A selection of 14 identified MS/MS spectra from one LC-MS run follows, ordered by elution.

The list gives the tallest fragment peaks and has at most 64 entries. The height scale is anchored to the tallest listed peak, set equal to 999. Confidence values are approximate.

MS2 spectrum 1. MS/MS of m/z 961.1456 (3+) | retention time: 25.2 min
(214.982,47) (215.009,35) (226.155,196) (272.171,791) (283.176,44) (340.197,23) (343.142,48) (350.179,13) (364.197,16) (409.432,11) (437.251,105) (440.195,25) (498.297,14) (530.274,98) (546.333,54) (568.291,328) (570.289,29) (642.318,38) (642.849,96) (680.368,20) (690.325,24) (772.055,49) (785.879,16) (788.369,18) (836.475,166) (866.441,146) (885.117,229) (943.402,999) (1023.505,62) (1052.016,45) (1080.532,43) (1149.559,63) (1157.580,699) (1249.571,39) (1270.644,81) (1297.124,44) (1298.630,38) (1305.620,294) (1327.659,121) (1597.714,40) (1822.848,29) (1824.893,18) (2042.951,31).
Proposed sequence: MPGGPKPGGGPGMGAPGGHPKPPHRGGGEPR
Confidence in the match: probable, 90%
Interpreted peaks:
226.16 int(PK)
272.17 y_2
283.18 int(GPK)
340.20 int(GGPK)
343.14 b_4
437.25 int(PGGPK)
440.20 b_5
530.27 y_10++
568.29 b_6
642.85 y_12++
885.12 y_29+++
1023.51 y_21++
1052.02 y_22++
1080.53 y_23++
1157.58 y_25++
1249.57 b_15
1297.12 b_29-NH3++
1305.62 b_29++
1597.71 b_19
1822.85 b_21

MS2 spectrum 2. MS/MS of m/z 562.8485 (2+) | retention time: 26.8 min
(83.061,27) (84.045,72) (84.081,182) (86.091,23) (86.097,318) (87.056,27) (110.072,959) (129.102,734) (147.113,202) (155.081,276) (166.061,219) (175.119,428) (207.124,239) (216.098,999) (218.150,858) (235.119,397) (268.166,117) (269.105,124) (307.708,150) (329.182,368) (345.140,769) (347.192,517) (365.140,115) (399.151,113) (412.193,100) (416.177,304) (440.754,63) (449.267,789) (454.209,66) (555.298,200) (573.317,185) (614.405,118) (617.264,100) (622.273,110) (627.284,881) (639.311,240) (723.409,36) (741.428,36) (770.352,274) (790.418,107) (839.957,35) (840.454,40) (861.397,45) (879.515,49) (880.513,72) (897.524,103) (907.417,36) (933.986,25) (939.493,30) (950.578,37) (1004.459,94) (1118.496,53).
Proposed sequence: KVPADGILRR
Confidence in the match: probable, 90%
Interpreted peaks:
84.08 immonium K-NH3
86.10 immonium L/I
175.12 y_1
307.71 y_5++
440.75 y_8-NH3++
449.27 y_8++
614.41 y_5
879.52 y_8-H2O
897.52 y_8
950.58 b_9
Likely interfering peptide: SRGPGGDPHHMNPHMTFSER [z=4] - b_7 627.28, y_5 639.31, y_6 770.35, b_9 861.40, y_8 1004.46

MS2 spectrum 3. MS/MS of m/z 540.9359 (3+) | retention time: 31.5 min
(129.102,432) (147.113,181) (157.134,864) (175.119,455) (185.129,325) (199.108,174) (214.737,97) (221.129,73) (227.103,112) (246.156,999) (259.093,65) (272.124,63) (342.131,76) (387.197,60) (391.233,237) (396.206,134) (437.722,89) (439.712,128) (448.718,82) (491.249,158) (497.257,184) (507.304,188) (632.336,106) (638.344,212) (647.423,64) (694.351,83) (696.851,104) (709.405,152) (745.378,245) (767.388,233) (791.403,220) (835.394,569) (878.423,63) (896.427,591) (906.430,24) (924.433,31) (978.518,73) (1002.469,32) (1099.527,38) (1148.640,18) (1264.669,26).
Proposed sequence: MPEDGLSEDKKPFK
Confidence in the match: probable, 90%
Interpreted peaks:
129.10 y_1-H2O
147.11 y_1
391.23 y_3
497.26 y_13+++
632.34 y_11++
647.42 y_5
696.85 y_12++
745.38 y_13++
978.52 y_8
1148.64 y_10

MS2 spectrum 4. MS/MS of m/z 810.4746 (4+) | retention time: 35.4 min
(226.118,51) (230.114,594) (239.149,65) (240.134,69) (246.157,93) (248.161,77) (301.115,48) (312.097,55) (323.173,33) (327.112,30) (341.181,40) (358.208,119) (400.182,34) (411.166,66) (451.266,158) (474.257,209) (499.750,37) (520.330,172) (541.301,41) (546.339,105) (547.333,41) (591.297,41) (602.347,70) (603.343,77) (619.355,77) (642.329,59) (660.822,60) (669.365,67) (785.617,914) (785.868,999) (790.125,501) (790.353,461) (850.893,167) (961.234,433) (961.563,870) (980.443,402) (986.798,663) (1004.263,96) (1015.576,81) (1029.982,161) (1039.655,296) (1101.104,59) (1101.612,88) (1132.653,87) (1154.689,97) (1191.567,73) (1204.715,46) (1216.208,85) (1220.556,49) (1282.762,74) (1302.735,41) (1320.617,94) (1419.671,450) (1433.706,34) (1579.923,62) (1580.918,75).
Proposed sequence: TQKPPQKPAPTVVSVTPTVKDPLVKKPETK
Confidence in the match: probable, 90%
Interpreted peaks:
230.11 b_2
248.16 y_2
323.17 int(PPQ)
341.18 b_3-NH3
358.21 b_3
451.27 int(QKPP)
474.26 y_4
520.33 y_9++
541.30 int(PTVKD)
602.35 y_5
619.36 int(PPQKPA)
961.23 y_27+++
961.56 y_27+++ isotope
1039.66 y_9
1154.69 y_10
1216.21 y_23++
1282.76 y_11
1579.92 y_14
1580.92 y_14 isotope

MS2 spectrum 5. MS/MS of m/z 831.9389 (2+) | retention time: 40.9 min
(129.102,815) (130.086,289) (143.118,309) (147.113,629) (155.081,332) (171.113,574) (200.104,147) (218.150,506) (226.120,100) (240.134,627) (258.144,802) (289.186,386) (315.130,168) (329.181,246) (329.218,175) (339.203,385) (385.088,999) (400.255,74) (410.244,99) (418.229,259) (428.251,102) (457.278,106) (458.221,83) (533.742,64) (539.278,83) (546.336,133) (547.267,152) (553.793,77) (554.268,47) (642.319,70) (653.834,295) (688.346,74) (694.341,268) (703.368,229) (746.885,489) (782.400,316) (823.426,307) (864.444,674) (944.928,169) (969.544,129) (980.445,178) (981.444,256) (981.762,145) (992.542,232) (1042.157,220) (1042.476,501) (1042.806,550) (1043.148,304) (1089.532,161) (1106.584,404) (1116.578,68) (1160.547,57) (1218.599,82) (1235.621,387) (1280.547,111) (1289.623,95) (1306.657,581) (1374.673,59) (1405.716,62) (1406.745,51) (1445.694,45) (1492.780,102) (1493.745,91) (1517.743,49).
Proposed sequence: VASVAENKGLFEEAAK
Confidence in the match: confident, 99%
Interpreted peaks:
129.10 y_1-H2O
130.09 y_1-NH3
143.12 a_2
147.11 y_1
171.11 b_2
218.15 y_2
240.13 b_3-H2O
258.14 b_3
289.19 y_3
315.13 int(AEN)
329.18 int(ASVA)
339.20 b_4-H2O
400.26 a_5
410.24 b_5-H2O
418.23 y_4
428.25 b_5
539.28 b_6-H2O
547.27 y_5
553.79 y_10++
653.83 y_12++
694.34 y_6
703.37 y_13++
746.89 y_14++
782.40 y_15++
823.43 prec-NH3++
864.44 y_8
969.54 b_10
992.54 y_9
1106.58 y_10
1218.60 y_11-NH3
1235.62 y_11
1289.62 y_12-NH3
1306.66 y_12
1374.67 b_13
1405.72 y_13
1492.78 y_14

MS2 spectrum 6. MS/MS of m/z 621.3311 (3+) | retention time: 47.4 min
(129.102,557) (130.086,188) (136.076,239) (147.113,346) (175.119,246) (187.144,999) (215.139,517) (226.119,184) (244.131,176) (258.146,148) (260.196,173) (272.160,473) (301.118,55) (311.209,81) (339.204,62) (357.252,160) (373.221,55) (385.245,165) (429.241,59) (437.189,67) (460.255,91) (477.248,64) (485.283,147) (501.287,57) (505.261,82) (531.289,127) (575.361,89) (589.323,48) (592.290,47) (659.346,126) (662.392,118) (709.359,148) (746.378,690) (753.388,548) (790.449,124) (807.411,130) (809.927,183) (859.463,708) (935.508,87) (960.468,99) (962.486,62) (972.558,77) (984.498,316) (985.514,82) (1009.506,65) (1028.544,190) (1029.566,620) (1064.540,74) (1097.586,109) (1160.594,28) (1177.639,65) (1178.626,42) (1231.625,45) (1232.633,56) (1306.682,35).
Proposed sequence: AATLAQELEKFNRDQK
Confidence in the match: confident, 99%
Interpreted peaks:
129.10 y_1-H2O
130.09 y_1-NH3
147.11 y_1
226.12 b_3-H2O
244.13 b_3
258.15 y_2-NH3
339.20 b_4-H2O
589.32 y_9++
709.36 y_11-NH3++
753.39 y_12++
807.41 y_6
809.93 y_13++
935.51 y_7
1064.54 y_8
1160.59 y_9-NH3
1177.64 y_9
1306.68 y_10

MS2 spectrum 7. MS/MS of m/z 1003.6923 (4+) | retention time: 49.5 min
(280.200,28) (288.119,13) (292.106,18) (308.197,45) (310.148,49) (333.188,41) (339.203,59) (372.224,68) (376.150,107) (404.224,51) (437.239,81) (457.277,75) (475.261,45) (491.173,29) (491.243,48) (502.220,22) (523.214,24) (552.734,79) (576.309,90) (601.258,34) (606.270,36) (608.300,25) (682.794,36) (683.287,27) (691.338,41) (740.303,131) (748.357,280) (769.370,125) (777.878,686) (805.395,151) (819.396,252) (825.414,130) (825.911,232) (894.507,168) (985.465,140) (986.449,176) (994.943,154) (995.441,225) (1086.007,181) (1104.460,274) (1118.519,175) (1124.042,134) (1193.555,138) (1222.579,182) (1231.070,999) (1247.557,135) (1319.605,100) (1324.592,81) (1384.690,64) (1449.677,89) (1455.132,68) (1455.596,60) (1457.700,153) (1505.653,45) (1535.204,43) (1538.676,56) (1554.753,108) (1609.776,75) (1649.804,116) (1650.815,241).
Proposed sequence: THAKDGESYDPYDFSEAETQMPQVHTPKTDDSQEK
Confidence in the match: probable, 90%
Interpreted peaks:
288.12 int(SEA)
310.15 b_3
376.15 int(YDP)
491.24 y_4
552.73 b_10++
601.26 b_11++
606.27 y_5
682.79 b_12++
740.30 b_13++
748.36 y_13-NH3++
805.40 y_14++
985.47 y_17++
1104.46 b_10
1193.56 y_21++
1324.59 y_23++
1609.78 y_14

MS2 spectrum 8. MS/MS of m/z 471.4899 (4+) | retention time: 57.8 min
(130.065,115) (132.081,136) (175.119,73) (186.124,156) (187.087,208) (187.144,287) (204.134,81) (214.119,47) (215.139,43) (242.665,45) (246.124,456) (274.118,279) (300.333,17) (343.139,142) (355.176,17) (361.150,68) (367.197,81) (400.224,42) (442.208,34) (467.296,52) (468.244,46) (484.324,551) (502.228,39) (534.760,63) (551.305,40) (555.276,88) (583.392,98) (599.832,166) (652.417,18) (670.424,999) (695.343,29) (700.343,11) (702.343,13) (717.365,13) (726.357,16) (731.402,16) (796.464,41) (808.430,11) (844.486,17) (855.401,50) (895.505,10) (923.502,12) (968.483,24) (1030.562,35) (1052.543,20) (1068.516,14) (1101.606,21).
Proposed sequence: NVTKDHIMEIFSTYGK
Confidence in the match: probable, 90%
Interpreted peaks:
186.12 a_2
204.13 y_2
214.12 b_2
367.20 y_3
468.24 y_4
534.76 b_9++
555.28 y_5
695.34 b_6
702.34 y_6
808.43 b_7
1068.52 b_9
Likely interfering peptide: TLPAWIREGLEK [z=3] - b_2 215.14, y_6 731.40, y_7 844.49, y_8 1030.56, y_9 1101.61

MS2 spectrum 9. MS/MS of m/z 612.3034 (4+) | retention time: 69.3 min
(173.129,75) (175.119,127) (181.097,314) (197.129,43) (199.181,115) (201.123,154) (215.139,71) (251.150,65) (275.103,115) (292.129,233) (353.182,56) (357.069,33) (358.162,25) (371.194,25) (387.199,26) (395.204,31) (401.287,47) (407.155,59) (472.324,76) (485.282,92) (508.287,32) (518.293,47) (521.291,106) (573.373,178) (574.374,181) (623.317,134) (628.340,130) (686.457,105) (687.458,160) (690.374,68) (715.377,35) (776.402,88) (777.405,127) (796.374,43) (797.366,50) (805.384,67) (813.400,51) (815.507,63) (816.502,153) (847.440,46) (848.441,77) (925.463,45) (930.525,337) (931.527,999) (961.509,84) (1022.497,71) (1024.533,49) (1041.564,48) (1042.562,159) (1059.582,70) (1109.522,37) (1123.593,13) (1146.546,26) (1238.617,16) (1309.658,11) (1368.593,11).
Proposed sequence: HIGSIDPTCNVADVVKDAYETAK
Confidence in the match: probable, 90%
Interpreted peaks:
201.12 y_2-NH3
251.15 b_2
395.20 b_4
508.29 b_5
623.32 b_6
797.37 y_7
813.40 y_15++
925.46 y_8
1024.53 y_9
1123.59 y_10
1146.55 y_22-NH3++
1238.62 y_11
1309.66 y_12

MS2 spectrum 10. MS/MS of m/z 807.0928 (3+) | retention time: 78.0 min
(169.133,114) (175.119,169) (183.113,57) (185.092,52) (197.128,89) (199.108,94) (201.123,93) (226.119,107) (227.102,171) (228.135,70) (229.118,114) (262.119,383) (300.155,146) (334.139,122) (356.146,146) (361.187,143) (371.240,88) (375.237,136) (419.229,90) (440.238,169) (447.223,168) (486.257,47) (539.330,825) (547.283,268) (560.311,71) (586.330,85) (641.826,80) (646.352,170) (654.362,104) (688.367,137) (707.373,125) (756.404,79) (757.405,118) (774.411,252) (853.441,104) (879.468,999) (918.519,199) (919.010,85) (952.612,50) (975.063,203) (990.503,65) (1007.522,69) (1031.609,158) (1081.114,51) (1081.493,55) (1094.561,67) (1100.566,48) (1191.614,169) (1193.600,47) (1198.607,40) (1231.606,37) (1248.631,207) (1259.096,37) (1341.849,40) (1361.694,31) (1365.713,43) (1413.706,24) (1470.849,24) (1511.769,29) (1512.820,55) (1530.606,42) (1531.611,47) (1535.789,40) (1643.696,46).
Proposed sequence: LDAFLQPVSSLGPSQPQDPAPVR
Confidence in the match: confident, 99%
Interpreted peaks:
169.13 int(PV-CO)
175.12 y_1
185.09 int(PS)
197.13 int(PV)
201.12 a_2
226.12 int(QP)
229.12 b_2
300.16 b_3
334.14 int(DAF)
371.24 y_3
419.23 a_4
440.24 y_8++
447.22 b_4
539.33 y_5
560.31 b_5
654.36 y_6
688.37 b_6
707.37 y_20+++
879.47 y_8
990.50 y_9-NH3
1007.52 y_9
1094.56 y_10
1191.61 y_11
1231.61 y_12-NH3
1248.63 y_12
1535.79 y_15

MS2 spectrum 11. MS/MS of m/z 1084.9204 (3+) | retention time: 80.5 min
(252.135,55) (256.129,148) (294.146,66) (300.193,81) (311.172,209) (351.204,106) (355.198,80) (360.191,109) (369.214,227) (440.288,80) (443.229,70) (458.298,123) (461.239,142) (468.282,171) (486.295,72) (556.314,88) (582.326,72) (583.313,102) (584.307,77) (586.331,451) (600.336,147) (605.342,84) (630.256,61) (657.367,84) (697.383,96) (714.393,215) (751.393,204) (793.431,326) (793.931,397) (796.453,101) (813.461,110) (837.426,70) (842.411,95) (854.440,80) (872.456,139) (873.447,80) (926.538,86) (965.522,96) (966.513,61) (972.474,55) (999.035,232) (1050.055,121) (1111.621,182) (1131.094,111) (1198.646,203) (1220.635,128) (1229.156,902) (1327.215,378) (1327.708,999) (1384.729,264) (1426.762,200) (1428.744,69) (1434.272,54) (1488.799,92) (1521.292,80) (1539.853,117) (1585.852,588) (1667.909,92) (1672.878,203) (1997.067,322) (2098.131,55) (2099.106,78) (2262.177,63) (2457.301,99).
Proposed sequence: VLSSVNPVPVYTPNLSPPANAGITLPMRGYK
Confidence in the match: probable, 90%
Interpreted peaks:
300.19 b_3
311.17 int(VNP)
360.19 int(PVY)
369.21 b_4-H2O
458.30 a_5
461.24 int(PVYT)
468.28 b_5-H2O
486.30 b_5
556.31 int(PVPVY)
582.33 b_6-H2O
583.31 b_6-NH3
600.34 b_6
697.38 b_7
751.39 y_6
793.43 y_15++
793.93 y_15++ isotope
796.45 b_8
965.52 y_8
999.04 y_19++
1131.09 y_21++
1220.64 y_23-NH3++
1229.16 y_23++
1327.22 y_25++
1327.71 y_25++ isotope
1488.80 y_14
1585.85 y_15
1667.91 b_16
1672.88 y_16
1997.07 y_19
2098.13 y_20
2457.30 y_23

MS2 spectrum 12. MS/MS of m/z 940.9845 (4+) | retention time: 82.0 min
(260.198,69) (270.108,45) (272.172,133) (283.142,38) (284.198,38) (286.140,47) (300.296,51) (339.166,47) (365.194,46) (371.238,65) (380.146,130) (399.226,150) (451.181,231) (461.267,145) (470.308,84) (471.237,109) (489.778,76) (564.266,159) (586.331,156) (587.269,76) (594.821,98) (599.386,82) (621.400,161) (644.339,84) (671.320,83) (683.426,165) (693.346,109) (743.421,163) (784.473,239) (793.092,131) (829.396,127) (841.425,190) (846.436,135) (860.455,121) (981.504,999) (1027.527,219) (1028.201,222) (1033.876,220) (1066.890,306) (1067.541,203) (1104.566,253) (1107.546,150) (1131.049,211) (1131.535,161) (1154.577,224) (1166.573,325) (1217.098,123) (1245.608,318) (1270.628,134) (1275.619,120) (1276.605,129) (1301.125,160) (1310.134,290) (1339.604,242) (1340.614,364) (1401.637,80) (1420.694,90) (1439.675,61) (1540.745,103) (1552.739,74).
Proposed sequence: SYEALVQHVIEDHERIGYQVTAMIGHTNVVVPR
Confidence in the match: probable, 90%
Interpreted peaks:
272.17 y_2
371.24 y_3
380.15 b_3
451.18 b_4
461.27 y_8++
470.31 y_4
489.78 y_9++
564.27 b_5
683.43 y_6
784.47 y_7
793.09 y_21+++
1027.53 b_9
1420.69 b_25++

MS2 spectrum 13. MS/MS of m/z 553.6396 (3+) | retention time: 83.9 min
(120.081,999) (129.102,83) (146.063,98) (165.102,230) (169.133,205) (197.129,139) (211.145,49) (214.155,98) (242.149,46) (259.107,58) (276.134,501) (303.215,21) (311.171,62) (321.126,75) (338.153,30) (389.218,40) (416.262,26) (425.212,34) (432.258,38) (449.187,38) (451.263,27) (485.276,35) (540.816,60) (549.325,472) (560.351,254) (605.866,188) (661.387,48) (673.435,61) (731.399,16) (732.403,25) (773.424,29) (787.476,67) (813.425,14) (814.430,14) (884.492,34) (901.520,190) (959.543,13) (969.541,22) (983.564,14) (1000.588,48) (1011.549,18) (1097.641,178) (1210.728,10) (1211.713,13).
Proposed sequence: (+42.01)-MFQLPVNNLGSLRK
Confidence in the match: confident, 99%
Interpreted peaks:
120.08 immonium F
129.10 y_1-H2O
146.06 a_1
169.13 int(PV-CO)
197.13 int(PV)
211.15 int(LP)
214.16 int(QL-CO)
242.15 int(QL)
276.13 int(FQ)
303.22 y_2
311.17 int(PVN)
321.13 b_2
389.22 int(FQL)
425.21 int(PVNN)
449.19 b_3
451.26 y_8++
540.82 y_10-NH3++
549.33 y_10++
560.35 y_5
605.87 y_11++
661.39 y_12-NH3++
673.44 y_6
787.48 y_7
884.49 y_8-NH3
901.52 y_8
983.56 y_9-NH3
1000.59 y_9
1097.64 y_10
1210.73 y_11

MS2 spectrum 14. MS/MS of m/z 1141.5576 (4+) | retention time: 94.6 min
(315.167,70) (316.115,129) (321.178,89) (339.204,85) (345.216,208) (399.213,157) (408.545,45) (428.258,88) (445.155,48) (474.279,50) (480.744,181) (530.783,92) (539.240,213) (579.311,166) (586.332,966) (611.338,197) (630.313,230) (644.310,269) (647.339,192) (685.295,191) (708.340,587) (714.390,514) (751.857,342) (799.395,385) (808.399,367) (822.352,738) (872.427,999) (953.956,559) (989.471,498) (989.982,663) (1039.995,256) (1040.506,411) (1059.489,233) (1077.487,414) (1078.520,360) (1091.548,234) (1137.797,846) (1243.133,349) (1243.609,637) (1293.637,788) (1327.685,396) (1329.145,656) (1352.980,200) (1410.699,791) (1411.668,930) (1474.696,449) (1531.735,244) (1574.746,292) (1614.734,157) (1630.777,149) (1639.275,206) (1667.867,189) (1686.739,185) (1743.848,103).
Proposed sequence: SDRYYHGPTPIQSLQYATSQDIINSFQSIRQEMEAYTPK
Confidence in the match: probable, 90%
Interpreted peaks:
315.17 int(INS)
339.20 int(PIQ)
345.22 y_3
539.24 b_9++
579.31 y_5
644.31 b_11++
685.30 b_5
708.34 b_12++
751.86 b_13++
799.40 b_14-H2O++
808.40 b_14++
822.35 b_6
872.43 b_15++
953.96 b_16++
989.47 b_17++
1040.00 b_18++
1040.51 b_18++ isotope
1077.49 b_9
1293.64 y_22++
1329.15 y_23++
1410.70 y_24++
1474.70 y_25++
1574.75 y_27++
1743.85 b_15

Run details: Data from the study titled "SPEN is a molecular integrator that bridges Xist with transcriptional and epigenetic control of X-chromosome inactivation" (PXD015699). The sample was obtained from Mus musculus. Conditions of this sample: material: nuclear extract; extract: GFP-trap immunoprecipitate. Enzyme used for proteolysis: trypsin. Fragmentation: HCD; instrument: Q Exactive HF-X.